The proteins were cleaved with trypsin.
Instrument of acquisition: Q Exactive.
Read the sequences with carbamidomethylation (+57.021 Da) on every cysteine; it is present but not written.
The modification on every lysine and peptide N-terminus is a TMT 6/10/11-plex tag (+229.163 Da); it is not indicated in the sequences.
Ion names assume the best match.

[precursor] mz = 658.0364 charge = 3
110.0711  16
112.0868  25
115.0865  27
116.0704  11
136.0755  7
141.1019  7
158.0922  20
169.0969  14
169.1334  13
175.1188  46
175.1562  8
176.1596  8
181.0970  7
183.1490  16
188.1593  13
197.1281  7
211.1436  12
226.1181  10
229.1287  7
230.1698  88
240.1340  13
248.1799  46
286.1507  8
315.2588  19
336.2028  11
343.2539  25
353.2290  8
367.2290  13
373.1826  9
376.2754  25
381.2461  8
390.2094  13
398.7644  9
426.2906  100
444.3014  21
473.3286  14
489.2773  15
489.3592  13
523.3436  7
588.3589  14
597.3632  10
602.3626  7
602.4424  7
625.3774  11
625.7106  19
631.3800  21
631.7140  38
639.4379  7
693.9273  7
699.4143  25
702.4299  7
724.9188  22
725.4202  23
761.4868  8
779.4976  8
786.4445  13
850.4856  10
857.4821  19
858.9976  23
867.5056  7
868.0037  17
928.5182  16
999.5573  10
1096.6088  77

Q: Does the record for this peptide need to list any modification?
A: Yes. Modification list: phosphorylation on T2.

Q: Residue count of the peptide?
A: Number of residues: 17.

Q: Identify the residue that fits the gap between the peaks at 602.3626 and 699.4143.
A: Here the gap is 97.0517, a match for proline (P) with its residue mass of 97.0528.

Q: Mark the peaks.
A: 175.1188 y1; 390.2094 y4; 489.2773 y5; 602.3626 y6; 699.4143 y7; 786.4445 y8; 857.4821 y9; 928.5182 y10; 999.5573 y11; 1096.6088 y12; 724.9188 y15 2+; 343.2539 b1; 158.0922 y1-NH3; 229.1287 y2-NH3; 286.1507 y3-NH3; 373.1826 y4-NH3; 426.2906 b2-H3PO4; 523.3436 b3-H3PO4; 588.3589 b10-H3PO4 2+; 315.2588 a1; 625.3774 prec-H3PO4 3+; 141.1019 internal PA-CO; 169.0969 internal PA; 169.1334 internal PV-CO; 183.1490 internal PI-CO; 197.1281 internal PV; 211.1436 internal PI; 240.1340 internal PAA; 353.2290 internal PVR; 112.0868 imm. R-NH3; 230.1698 intact tag; 625.7106 prec-H3PO4 3+ iso1; 725.4202 y15 2+ iso1

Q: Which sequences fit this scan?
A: LT(ph)PVRPAAASPIVSGAR
Match probability: 0.99
Alternatives: none

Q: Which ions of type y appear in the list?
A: y1, y4, y5, y6, y7, y8, y9, y10, y11, y12 and y15.

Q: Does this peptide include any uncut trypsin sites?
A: It has none.

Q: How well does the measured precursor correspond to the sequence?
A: Taking 658.0363 as the calculated m/z, the error equals +0.2 ppm.

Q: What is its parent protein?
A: Lysine-specific demethylase 2A (KDM2A, Q9Y2K7), residues 549 to 565.